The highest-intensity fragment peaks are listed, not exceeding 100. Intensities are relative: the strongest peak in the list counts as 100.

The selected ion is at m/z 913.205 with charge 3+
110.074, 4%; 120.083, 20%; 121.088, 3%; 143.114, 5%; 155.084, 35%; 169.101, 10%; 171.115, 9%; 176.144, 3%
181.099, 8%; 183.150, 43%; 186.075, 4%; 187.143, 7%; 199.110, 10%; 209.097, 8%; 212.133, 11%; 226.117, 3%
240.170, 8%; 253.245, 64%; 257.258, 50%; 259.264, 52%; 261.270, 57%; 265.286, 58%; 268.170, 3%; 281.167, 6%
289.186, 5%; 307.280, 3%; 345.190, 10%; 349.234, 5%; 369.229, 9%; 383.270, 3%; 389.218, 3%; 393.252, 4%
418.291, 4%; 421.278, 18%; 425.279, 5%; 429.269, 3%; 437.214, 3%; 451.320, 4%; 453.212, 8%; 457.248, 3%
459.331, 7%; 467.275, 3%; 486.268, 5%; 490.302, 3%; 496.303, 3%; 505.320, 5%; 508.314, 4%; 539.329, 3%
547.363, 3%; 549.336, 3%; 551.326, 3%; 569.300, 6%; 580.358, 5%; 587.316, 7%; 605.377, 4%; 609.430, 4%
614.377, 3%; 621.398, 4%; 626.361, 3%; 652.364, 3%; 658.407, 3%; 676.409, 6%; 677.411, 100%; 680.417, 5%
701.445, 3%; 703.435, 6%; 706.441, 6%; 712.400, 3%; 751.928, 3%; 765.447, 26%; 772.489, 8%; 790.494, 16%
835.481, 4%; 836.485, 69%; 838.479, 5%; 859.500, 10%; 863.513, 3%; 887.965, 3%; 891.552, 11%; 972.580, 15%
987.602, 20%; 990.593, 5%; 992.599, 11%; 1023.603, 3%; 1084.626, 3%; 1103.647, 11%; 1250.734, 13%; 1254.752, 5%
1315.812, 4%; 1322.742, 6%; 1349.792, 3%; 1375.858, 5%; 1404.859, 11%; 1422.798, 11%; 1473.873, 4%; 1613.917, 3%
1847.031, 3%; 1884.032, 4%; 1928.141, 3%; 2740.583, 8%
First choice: (tmtpro)-VM(ox)TIAPGLFATPLLTTLPEK(tmtpro)
How sure: almost certain, 99%
PTMs: a TMTpro tag on the N-terminus, oxidation on M2 and a TMTpro tag on K20
Chemical formula: C115[13C]14H215N23[15N]4O34S
Order taken from the database: V1-M2, P6-L8, A10-T11, P12-L14
Annotated peaks: 451.320 y1, 580.358 y2, 677.411 y3, 790.494 y4, 891.552 y5, 992.599 y6, 1315.812 y9, 658.407 y9++, 551.326 b2, 652.364 b3, 765.447 b4, 836.485 b5, 1103.647 b8, 1250.734 b9, 1422.798 b11, 1847.031 b15, 772.489 y4-H2O, 701.445 b4-CH4SO, 226.117 internal-APG, 389.218 internal-GLFA, 429.269 internal-LLTT, 486.268 internal-PGLFA, 587.316 internal-PGLFAT, 120.083 immonium F, 121.088 immonium F 13C

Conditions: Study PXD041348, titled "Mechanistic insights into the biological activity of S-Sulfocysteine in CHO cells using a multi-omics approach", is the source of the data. Taxonomy: Cricetulus griseus. Conditions of this sample: run type: fraction series; strain: CHO-K1 GS; material: cells; extract: tryptic peptides, high pH reversed-phase fraction; fraction: fraction 4. The protein sample was treated with trypsin for digestion. The measurements were made on timsTOF Pro.